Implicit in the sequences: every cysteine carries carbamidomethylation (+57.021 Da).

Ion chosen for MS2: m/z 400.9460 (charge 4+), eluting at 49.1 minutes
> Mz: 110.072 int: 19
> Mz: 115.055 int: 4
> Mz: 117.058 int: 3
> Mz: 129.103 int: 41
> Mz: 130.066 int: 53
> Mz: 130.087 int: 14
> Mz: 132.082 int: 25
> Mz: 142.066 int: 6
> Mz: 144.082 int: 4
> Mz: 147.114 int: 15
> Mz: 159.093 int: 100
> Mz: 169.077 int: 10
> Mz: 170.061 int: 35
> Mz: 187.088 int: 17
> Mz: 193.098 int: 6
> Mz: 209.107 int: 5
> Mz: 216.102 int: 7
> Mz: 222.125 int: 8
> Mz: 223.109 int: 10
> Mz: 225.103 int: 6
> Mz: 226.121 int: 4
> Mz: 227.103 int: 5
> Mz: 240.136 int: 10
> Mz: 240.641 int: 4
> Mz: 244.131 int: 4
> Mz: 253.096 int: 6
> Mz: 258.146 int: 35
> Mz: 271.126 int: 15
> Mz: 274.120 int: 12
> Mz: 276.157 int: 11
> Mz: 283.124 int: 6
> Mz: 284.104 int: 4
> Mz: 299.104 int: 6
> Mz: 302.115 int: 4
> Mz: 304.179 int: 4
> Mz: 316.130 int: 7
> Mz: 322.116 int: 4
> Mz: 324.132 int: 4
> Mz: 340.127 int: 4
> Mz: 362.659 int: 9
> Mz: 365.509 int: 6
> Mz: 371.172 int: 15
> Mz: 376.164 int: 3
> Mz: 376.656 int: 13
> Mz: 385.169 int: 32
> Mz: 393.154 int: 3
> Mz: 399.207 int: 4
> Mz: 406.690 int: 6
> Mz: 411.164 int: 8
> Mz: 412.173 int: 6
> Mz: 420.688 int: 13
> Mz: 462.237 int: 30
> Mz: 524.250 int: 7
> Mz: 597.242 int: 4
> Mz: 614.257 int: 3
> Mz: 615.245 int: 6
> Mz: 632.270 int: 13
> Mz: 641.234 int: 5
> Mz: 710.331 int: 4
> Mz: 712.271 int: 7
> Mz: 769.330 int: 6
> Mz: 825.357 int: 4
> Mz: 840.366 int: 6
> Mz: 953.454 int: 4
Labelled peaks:
y1	147.114
y2	276.157
y3	462.237
b2	244.131
b5	632.270
b6	769.330
b6++	385.169
b7	840.366
b7++	420.688
b8	953.454
y1-H2O	129.103
y1-NH3	130.087
y2-H2O	258.146
y3-NH3++	223.109
b2-H2O	226.121
b2-NH3	227.103
b5-H2O	614.257
b5-NH3	615.245
b6-H2O++	376.164
b6-NH3++	376.656
b7-NH3++	412.173
internal-DH	253.096
internal-WS	274.120
internal-DW	302.115
internal-WE	316.130
internal-SDH-H2O	322.116
internal-DHA	324.132
internal-SDH	340.127
internal-SDHA	411.164
H immonium	110.072
W immonium	159.093
Call: KDWSDHALWWEK
How sure: 0.99
Not ruled out: none in contention
PTMs: none | Chemical formula: C76H101N19O20 | Monoisotopic mass: 1599.7470 Da | Intensity explained: 59% | Cleavages seen: 8 of 11 | Protein match: Fermitin family homolog 2 (FERMT2, Q96AC1) | Residues: 56-67 | Neutral mass: 1599.755 Da | Order taken from the database: K1-D2, W3-D5

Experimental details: The sample material stems from Homo sapiens. Digestion was done with trypsin. Fragmented using HCD.